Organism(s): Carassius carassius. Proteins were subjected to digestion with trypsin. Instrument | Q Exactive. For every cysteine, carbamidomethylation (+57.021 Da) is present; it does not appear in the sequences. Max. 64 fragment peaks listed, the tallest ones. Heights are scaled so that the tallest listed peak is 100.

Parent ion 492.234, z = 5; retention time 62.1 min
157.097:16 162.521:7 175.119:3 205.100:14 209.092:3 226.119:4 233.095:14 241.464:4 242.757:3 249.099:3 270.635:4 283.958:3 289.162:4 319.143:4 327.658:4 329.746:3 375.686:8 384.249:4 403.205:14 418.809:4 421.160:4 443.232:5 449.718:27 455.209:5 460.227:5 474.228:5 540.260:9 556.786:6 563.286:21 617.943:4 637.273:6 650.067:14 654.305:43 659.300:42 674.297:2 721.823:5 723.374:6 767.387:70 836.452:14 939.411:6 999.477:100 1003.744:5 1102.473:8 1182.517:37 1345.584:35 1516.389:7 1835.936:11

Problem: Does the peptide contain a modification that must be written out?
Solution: No modifications to list.

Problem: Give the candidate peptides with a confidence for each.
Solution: DKVDLEHQCGYITMLNHNNR
P(correct): 99%

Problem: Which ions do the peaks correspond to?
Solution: y1 175.119 | int(TM-28) 205.100 | b2-18 226.119 | int(TM) 233.095 | y4^2 270.635 | y2 289.162 | y5-17^2 319.143 | y5^2 327.658 | y6-17^2 375.686 | y3 403.205 | y7^2 449.718 | b8-18^2 474.228 | y4 540.260 | y9^2 556.786 | y5 654.305 | y6 767.387 | y8 999.477 | b10 1182.517 | b11 1345.584

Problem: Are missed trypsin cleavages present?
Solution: Yes, 1; the enzyme did not cut after K2.